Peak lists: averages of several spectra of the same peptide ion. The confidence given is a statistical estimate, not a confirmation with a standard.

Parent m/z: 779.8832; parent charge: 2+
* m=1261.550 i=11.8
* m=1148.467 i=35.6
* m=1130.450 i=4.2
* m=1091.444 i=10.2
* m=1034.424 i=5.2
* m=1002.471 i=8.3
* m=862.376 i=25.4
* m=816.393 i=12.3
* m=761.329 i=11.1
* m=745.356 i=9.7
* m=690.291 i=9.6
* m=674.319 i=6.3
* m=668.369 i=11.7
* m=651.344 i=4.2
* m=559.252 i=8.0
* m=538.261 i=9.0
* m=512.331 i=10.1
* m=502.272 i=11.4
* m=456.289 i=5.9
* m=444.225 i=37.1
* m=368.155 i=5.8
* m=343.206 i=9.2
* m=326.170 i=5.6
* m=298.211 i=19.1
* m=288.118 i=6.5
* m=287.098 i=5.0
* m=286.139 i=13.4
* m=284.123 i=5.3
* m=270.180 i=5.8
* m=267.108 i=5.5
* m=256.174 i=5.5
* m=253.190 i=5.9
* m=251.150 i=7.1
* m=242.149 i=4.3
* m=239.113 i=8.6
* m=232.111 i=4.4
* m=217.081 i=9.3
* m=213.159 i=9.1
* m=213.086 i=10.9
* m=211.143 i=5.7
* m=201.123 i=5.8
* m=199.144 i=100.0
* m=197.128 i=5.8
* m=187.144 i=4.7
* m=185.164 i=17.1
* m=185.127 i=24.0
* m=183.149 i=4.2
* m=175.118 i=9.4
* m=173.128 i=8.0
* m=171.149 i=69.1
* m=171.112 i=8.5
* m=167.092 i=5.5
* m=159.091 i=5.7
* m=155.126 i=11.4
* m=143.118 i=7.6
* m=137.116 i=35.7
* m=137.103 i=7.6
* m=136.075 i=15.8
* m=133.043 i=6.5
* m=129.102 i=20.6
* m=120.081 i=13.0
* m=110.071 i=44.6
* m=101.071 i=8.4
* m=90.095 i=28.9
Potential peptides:
* VVVLGGGDTAMDC(cam)VR(+10) (99%)
Elemental formula: C57[13C]6H109N15[15N]4O22S2 | Calculated monoisotopic mass: 1557.7519 Da | Matched intensity: 51% | Backbone bonds with an ion: 11 of 14
Annotation: 133.043 is immonium C(cam), 143.118 is internal LG-CO, 171.112 is internal LG, 171.149 is a2, 185.127 is y1, 185.164 is internal VL-CO, 199.144 is b2, 213.159 is internal VL, 217.081 is internal DT, 270.180 is internal VLG, 287.098 is internal GGGD, 288.118 is internal DTA, 298.211 is b3, 444.225 is y3, 559.252 is y4, 690.291 is y5, 761.329 is y6, 862.376 is y7, 1034.424 is y9, 1091.444 is y10, 1130.450 is y11-H2O, 1148.467 is y11, 1261.550 is y12

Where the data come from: organism=Escherichia coli. Which fragmentation method? HCD.